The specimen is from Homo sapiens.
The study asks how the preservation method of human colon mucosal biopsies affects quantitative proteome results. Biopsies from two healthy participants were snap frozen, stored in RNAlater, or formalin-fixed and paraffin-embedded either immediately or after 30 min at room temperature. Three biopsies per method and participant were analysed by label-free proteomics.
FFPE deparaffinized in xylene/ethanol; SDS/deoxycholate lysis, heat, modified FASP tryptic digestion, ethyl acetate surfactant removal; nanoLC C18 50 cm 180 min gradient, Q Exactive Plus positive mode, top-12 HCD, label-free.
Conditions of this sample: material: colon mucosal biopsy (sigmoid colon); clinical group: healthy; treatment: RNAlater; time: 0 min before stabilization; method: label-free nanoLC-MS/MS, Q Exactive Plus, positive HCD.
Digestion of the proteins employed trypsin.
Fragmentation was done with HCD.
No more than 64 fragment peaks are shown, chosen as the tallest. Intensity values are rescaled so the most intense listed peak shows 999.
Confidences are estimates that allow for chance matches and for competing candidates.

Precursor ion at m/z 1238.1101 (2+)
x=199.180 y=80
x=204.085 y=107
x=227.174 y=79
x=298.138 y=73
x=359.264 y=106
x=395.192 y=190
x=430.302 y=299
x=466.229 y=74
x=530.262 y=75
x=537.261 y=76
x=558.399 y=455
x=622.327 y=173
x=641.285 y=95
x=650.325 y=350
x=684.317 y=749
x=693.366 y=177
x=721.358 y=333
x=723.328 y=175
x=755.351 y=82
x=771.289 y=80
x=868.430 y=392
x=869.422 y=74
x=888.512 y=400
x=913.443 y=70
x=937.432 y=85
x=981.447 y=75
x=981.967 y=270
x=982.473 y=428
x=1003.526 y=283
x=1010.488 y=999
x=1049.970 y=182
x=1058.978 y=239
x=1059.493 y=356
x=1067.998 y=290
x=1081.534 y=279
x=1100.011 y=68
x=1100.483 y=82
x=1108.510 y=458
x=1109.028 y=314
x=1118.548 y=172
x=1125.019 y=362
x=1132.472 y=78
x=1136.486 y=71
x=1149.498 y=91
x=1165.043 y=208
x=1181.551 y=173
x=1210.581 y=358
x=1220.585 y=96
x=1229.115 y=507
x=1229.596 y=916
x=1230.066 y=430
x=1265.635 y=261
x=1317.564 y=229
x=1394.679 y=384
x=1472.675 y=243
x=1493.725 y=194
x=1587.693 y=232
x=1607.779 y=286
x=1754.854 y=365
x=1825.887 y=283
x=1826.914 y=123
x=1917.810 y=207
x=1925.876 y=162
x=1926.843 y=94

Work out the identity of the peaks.
* 359.264 = y3
* 430.302 = y4
* 558.399 = y5
* 888.512 = y8
* 1003.526 = y9
* 1118.548 = y10
* 1265.635 = y11
* 1394.679 = y12
* 1493.725 = y13
* 1607.779 = y14
* 1754.854 = y15
* 1825.887 = y16
* 913.443 = y16++
* 981.967 = y17++
* 1010.488 = y18++
* 1067.998 = y19++
* 1125.019 = y20++
* 1181.551 = y21++
* 227.174 = b2
* 650.325 = b6
* 721.358 = b7
* 868.430 = b8
* 982.473 = b9
* 1081.534 = b10
* 1210.581 = b11
* 1472.675 = b13
* 1587.693 = b14
* 1917.810 = b17
* 1058.978 = b19++
* 1108.510 = b20++
* 1165.043 = b21++
* 869.422 = y15-NH3++
* 1059.493 = y19-NH3++
* 1049.970 = b19-H2O++
* 1100.011 = b20-NH3++
* 199.180 = a2
* 622.327 = a6
* 693.366 = a7
* 1229.115 = p-H2O++
* 1229.596 = p-NH3++

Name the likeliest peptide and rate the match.
ILNN[Deamidated]GHAFNVEFDDSQDKAVLK, probability 0.98

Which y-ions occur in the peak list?
y3, y4, y5, y8, y9, y10, y11, y12, y13, y14, y15, y16, y17, y18, y19, y20 and y21.

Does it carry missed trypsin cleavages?
Missed after K18; count 1.